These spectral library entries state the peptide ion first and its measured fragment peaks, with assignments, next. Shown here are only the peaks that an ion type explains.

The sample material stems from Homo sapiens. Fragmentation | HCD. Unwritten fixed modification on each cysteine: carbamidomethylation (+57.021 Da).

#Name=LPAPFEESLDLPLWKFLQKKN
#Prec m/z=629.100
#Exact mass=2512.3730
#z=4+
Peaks
102.055 / 312 <imm(E)>
120.081 / 345 <imm(F)>
159.091 / 50 <imm(W)>
169.097 / 52 <internal-PA>
173.128 / 139 <internal-SL-CO>
183.150 / 92 <a2>
201.123 / 161 <internal-SL>
211.144 / 92 <b2>
229.118 / 26 <internal-LD>
241.083 / 26 <internal-EE-H2O>
259.092 / 24 <internal-EE>
282.181 / 74 <b3>
316.149 / 93 <internal-SLD>
374.170 / 81 <internal-PFE>
379.234 / 86 <b4>
434.594 / 48 <y10³⁺>
498.306 / 61 <a5>
526.302 / 161 <b5>
542.263 / 46 <internal-PAPFE>
546.321 / 84 <y8²⁺>
602.861 / 67 <y9²⁺>
642.882 / 30 <y10-NH3²⁺>
651.390 / 1000 <y10²⁺>
655.344 / 237 <b6>
707.933 / 250 <y11²⁺>
765.445 / 576 <y12²⁺>
765.945 / 670 <y12²⁺ isotope>
784.387 / 182 <b7>
821.991 / 158 <y13²⁺>
822.492 / 199 <y13²⁺ isotope>
853.406 / 228 <b8-H2O>
865.505 / 223 <y14²⁺>
871.416 / 196 <b8>
905.552 / 111 <y7>
921.016 / 27 <y15-H2O²⁺>
930.017 / 81 <y15²⁺>
985.531 / 31 <y16-H2O²⁺>
1081.525 / 52 <b10-H2O>
1091.645 / 101 <y8>
1099.530 / 184 <b10>
$$$$
Probability: 0.90
Alternative assignments: PLAPFEESLDLPLWKFLQKKN: 0.05

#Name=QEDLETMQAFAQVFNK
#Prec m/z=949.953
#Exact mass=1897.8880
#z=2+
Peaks
120.081 / 214 <imm(F)>
129.103 / 290 <y1-H2O>
147.113 / 209 <y1>
230.114 / 260 <a2>
240.098 / 238 <b2-H2O>
241.083 / 374 <b2-NH3>
243.135 / 142 <internal-LE>
258.109 / 434 <b2>
261.156 / 636 <y2>
347.171 / 136 <internal-QAF>
355.126 / 464 <b3-H2O>
356.108 / 539 <b3-NH3>
358.162 / 143 <internal-EDL>
373.137 / 609 <b3>
391.200 / 131 <y3-NH3>
408.225 / 1000 <y3>
468.209 / 361 <b4-H2O>
469.194 / 590 <b4-NH3>
486.223 / 259 <b4>
507.294 / 687 <y4>
597.252 / 329 <b5-H2O>
598.239 / 357 <b5-NH3>
615.266 / 296 <b5>
618.331 / 201 <y5-NH3>
635.354 / 516 <y5>
698.303 / 121 <b6-H2O>
699.289 / 356 <b6-NH3>
706.391 / 770 <y6>
716.310 / 161 <b6>
829.344 / 192 <b7-H2O>
847.350 / 126 <b7>
853.456 / 712 <y7>
924.496 / 984 <y8>
940.948 / 586 <parent-H2O²⁺>
941.451 / 964 <parent-NH3²⁺>
1028.439 / 171 <b9-H2O>
1029.429 / 313 <b9-NH3>
1035.532 / 451 <y9-NH3>
1052.555 / 828 <y9>
1183.594 / 700 <y10>
1267.618 / 127 <y11-NH3>
1284.646 / 1000 <y11>
1413.693 / 592 <y12>
1641.809 / 241 <y14>
1642.805 / 316 <y14 isotope>
$$$$
Probability: 0.99

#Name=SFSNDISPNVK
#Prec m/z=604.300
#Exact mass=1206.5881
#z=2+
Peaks
120.081 / 77 <imm(F)>
130.086 / 16 <y1-NH3>
147.113 / 101 <y1>
202.082 / 65 <internal-SN>
207.113 / 968 <a2>
235.107 / 485 <b2>
246.182 / 35 <y2>
317.109 / 123 <internal-SND>
322.139 / 108 <b3>
418.171 / 30 <b4-H2O>
430.195 / 17 <internal-SNDI>
436.182 / 13 <b4>
457.277 / 387 <y4>
464.178 / 17 <internal-FSND>
478.246 / 27 <y9-H2O²⁺>
487.253 / 128 <y9²⁺>
526.294 / 41 <y5-H2O>
533.198 / 65 <b5-H2O>
534.182 / 60 <b5-NH3>
544.309 / 793 <y5>
551.207 / 109 <b5>
560.787 / 52 <y10²⁺>
595.294 / 195 <parent-H2O²⁺>
646.285 / 33 <b6-H2O>
647.271 / 51 <b6-NH3>
657.392 / 374 <y6>
664.287 / 50 <b6>
733.313 / 18 <b7-H2O>
751.324 / 15 <b7>
772.419 / 293 <y7>
886.461 / 290 <y8>
955.487 / 40 <y9-H2O>
956.469 / 86 <y9-NH3>
973.495 / 1000 <y9>
1061.495 / 18 <b10>
$$$$
Probability: 0.99